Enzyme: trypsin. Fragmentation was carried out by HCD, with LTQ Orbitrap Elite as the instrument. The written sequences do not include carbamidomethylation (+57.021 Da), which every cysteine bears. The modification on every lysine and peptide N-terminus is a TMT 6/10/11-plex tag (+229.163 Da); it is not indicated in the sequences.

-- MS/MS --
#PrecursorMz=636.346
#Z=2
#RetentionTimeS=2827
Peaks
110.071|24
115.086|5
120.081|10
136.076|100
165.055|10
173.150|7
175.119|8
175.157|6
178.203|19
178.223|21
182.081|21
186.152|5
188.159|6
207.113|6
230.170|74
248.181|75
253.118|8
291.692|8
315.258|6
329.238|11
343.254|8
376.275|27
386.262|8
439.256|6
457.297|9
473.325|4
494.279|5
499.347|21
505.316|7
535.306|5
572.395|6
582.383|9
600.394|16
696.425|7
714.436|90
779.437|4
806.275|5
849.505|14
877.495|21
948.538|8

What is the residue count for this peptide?
It contains 10 residues.

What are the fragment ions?
y1 (182.081), y2 (253.118), b1 (329.238), b2 (386.262), b3 (499.347), b4 (600.394), b5 (714.436), b6 (877.495), b7 (948.538), b4-H2O (582.383), b5-H2O (696.425), a4 (572.395), a6 (849.505), Imm-Y (136.076), tag ion (230.170)

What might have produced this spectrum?
1. VGLTNYAAAY | 99%

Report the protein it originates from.
Large ribosomal subunit protein uL18 (Rpl5, P47962), residues 90 to 99.

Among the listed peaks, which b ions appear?
b1, b2, b3, b4, b5, b6 and b7.

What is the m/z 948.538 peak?
m/z 948.538 is b7: the first 7 residues (VGLTNYA), charge 1+.